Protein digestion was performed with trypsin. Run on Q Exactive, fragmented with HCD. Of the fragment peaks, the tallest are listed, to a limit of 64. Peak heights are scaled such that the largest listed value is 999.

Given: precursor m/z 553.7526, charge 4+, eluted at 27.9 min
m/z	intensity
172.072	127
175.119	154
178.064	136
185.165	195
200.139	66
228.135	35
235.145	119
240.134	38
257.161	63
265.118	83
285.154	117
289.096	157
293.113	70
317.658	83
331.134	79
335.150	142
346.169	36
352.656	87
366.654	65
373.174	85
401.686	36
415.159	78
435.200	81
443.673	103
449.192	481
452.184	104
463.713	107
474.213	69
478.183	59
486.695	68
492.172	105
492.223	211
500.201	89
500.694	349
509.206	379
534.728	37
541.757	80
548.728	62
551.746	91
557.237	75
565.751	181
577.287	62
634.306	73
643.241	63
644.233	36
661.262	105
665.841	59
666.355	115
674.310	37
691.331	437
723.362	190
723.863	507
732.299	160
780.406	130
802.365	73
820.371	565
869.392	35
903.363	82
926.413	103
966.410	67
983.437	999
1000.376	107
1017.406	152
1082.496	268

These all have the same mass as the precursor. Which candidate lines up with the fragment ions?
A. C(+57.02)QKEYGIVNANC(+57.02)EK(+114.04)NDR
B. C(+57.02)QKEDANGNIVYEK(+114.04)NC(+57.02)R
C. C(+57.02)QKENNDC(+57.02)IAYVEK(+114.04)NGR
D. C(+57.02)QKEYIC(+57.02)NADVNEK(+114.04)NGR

Choose B, C(+57.02)QKEDANGNIVYEK(+114.04)NC(+57.02)R. The number of matched b and y ions is 2 for A, 20 for B, 2 for C and 3 for D.

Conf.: confident, 99%
Matched peaks:
172.072 internal NG
175.119 y1
200.139 internal NI-CO
228.135 internal NI
257.161 internal QK
265.118 internal YE-CO
285.154 internal GNI
289.096 b2
293.113 internal YE
331.134 b5++
335.150 y2
346.169 y4++
366.654 b6++
373.174 internal KED
401.686 y5-H2O++
415.159 b7-NH3++
443.673 b8-NH3++
449.192 y3
452.184 b8++
492.223 y6++
500.201 b9-H2O++
500.694 b9-NH3++
509.206 b9++
541.757 y7++
557.237 b10-NH3++
565.751 b10++
644.233 b5-NH3
661.262 b5
674.310 y4-NH3
691.331 y4
732.299 b6
802.365 y5-H2O
820.371 y5
903.363 b8
966.410 y6-NH3
983.437 y6
1000.376 b9-NH3
1017.406 b9
1082.496 y7